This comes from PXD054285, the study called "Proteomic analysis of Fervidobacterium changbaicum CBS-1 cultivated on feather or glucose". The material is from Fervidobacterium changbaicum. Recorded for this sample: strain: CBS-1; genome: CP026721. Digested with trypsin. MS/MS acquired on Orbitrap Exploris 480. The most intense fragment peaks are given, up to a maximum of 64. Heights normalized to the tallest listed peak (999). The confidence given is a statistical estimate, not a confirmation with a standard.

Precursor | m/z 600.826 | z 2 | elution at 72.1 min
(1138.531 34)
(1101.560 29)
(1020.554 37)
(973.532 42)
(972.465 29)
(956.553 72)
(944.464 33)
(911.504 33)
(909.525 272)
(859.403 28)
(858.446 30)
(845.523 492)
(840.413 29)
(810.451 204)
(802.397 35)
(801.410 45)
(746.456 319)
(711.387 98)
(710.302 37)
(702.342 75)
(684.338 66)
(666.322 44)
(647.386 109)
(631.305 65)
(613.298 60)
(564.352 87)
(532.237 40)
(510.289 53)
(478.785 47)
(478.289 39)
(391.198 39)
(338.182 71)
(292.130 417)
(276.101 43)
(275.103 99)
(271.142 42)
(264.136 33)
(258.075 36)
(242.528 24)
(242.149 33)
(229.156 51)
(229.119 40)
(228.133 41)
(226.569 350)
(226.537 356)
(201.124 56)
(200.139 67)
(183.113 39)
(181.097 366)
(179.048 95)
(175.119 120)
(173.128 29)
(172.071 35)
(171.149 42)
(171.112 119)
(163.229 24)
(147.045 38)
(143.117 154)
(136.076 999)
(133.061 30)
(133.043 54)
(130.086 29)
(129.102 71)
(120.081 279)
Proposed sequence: YQVVM[Oxidation]LLYR
Estimated probability: 0.99
Alternative assignments: n/a
Share of listed intensity explained: 49% | Backbone bonds with an ion: 6 of 8 | Precursor neutral mass: 1199.637 Da | Stretches of unproven order: Y1-Q2
Fragment matches:
(1138.531 34) unassigned
(1101.560 29) unassigned
(1020.554 37) y8-17
(973.532 42) unassigned
(972.465 29) unassigned
(956.553 72) unassigned
(944.464 33) unassigned
(911.504 33) unassigned
(909.525 272) y7
(859.403 28) unassigned
(858.446 30) unassigned
(845.523 492) y7-64
(840.413 29) unassigned
(810.451 204) y6
(802.397 35) unassigned
(801.410 45) unassigned
(746.456 319) y6-64
(711.387 98) y5
(710.302 37) unassigned
(702.342 75) unassigned
(684.338 66) unassigned
(666.322 44) unassigned
(647.386 109) y5-64
(631.305 65) unassigned
(613.298 60) unassigned
(564.352 87) y4
(532.237 40) unassigned
(510.289 53) unassigned
(478.785 47) unassigned
(478.289 39) unassigned
(391.198 39) b3
(338.182 71) y2
(292.130 417) b2
(276.101 43) unassigned
(275.103 99) b2-17
(271.142 42) unassigned
(264.136 33) a2
(258.075 36) unassigned
(242.528 24) unassigned
(242.149 33) unassigned
(229.156 51) unassigned
(229.119 40) unassigned
(228.133 41) unassigned
(226.569 350) unassigned
(226.537 356) unassigned
(201.124 56) unassigned
(200.139 67) unassigned
(183.113 39) unassigned
(181.097 366) unassigned
(179.048 95) unassigned
(175.119 120) y1
(173.128 29) unassigned
(172.071 35) unassigned
(171.149 42) unassigned
(171.112 119) unassigned
(163.229 24) unassigned
(147.045 38) unassigned
(143.117 154) unassigned
(136.076 999) Y immonium
(133.061 30) unassigned
(133.043 54) unassigned
(130.086 29) unassigned
(129.102 71) unassigned
(120.081 279) unassigned